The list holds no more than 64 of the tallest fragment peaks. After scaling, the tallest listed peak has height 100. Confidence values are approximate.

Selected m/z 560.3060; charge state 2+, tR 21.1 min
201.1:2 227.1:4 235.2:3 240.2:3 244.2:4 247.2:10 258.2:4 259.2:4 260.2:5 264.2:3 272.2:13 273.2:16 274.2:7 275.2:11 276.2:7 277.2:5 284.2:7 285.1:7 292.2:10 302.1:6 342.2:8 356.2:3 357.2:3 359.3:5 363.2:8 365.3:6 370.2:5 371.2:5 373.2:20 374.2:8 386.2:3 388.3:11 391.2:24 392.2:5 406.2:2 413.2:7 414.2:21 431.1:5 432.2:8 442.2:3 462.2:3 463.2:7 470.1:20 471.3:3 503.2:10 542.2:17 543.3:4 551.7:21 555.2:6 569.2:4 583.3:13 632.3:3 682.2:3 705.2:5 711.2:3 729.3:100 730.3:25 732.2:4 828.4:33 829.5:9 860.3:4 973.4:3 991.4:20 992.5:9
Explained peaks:
* 260.2 = y2
* 264.2 = a2
* 275.2 = b2-NH3
* 292.2 = b2
* 363.2 = a3
* 370.2 = y3-H2O
* 371.2 = y3-NH3
* 373.2 = b3-H2O
* 388.3 = y3
* 391.2 = b3
* 392.2 = b3 iso1
* 470.1 = b4-H2O
* 503.2 = y4
* 632.3 = y5
* 711.2 = y6-H2O
* 729.3 = y6
* 730.3 = y6 iso1
* 828.4 = y7
* 829.5 = y7 iso1
* 860.3 = b7
* 991.4 = y8
* 992.5 = y8 iso1
Top candidate: KYVPEDQIK
Confidence in the match: confident, 99%
Elemental formula: C51H82N12O16; Monoisotopic mass: 1118.5972 Da; Mass error: +0.2 ppm; Bond coverage: 7 of 8; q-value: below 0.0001; Measured neutral mass: 1118.597 Da; Order not shown by the fragments: I8-K9

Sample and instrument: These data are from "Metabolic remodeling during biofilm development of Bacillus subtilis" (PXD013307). The specimen is from Bacillus subtilis subsp. subtilis NCIB 3610 = ATCC 6051 = DSM 10. Recorded for this sample: strain: NCIB 3610; material: pellicle biofilm cells; time: 28 h. Proteins were subjected to digestion with trypsin. Fragmentation type: HCD. Fragment tolerance: 0.5 m/z.